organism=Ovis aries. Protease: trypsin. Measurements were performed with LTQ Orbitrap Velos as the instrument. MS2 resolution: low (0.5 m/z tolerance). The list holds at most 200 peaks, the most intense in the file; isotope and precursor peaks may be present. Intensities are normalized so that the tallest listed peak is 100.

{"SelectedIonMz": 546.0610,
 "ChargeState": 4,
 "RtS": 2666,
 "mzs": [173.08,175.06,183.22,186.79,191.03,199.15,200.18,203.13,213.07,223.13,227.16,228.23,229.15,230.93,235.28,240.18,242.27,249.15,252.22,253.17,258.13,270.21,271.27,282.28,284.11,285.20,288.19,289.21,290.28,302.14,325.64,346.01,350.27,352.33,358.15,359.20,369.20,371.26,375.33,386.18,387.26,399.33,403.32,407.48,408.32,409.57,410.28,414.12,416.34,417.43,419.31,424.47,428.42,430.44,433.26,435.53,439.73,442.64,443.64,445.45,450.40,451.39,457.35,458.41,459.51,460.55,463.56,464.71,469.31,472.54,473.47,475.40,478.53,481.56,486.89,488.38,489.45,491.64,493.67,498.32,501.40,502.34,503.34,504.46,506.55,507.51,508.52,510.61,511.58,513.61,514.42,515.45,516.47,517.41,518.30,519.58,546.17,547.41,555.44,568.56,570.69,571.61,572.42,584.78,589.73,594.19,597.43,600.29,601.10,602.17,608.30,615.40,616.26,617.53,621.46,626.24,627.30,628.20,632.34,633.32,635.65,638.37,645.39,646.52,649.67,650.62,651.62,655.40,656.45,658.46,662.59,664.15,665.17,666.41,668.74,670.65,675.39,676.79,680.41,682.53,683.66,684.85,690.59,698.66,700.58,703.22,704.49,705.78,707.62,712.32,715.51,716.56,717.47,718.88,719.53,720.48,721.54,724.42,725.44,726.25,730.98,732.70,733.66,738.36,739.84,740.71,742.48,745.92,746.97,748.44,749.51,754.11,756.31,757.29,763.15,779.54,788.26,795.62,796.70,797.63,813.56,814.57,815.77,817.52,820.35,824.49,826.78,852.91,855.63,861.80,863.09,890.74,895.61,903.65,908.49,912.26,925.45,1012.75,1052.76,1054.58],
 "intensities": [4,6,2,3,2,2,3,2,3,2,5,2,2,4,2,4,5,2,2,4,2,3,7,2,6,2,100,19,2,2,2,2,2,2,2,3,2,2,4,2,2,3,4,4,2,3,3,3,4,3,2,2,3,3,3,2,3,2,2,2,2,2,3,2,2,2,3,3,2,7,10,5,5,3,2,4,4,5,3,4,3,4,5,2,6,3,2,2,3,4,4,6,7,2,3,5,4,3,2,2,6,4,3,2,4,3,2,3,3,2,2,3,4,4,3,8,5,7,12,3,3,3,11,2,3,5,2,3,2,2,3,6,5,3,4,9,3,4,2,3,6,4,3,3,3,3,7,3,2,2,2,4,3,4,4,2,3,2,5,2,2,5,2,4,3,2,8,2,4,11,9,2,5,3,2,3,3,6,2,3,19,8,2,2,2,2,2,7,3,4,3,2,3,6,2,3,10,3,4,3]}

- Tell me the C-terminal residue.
  Arginine (R).

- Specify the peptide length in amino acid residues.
  Number of residues: 20.

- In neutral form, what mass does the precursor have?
  Multiplying (m/z − 1.00728) by 4 gives a neutral mass of 2180.215 Da.

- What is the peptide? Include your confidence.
  ATEQLKALGEKAKPALEDLR
Estimated probability: 0.99

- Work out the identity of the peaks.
  288.19: y2
645.39: y5
813.56: y7
670.65: y18 3+
173.08: b2
742.48: b7
632.34: b18 3+
646.52: y5 isotope
814.57: y7 isotope

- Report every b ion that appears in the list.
  b2, b7 and b18.

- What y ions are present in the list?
  y2, y5, y7 and y18.

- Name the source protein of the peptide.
  Apolipoprotein A-I (JEQ12_005951, A0A835ZSR3), residues 218 to 237 (not unique: other genes encoding it, 1).

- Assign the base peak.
  At m/z 288.19 the ion is y2, which denotes the last 2 residues (LR), charge 1+.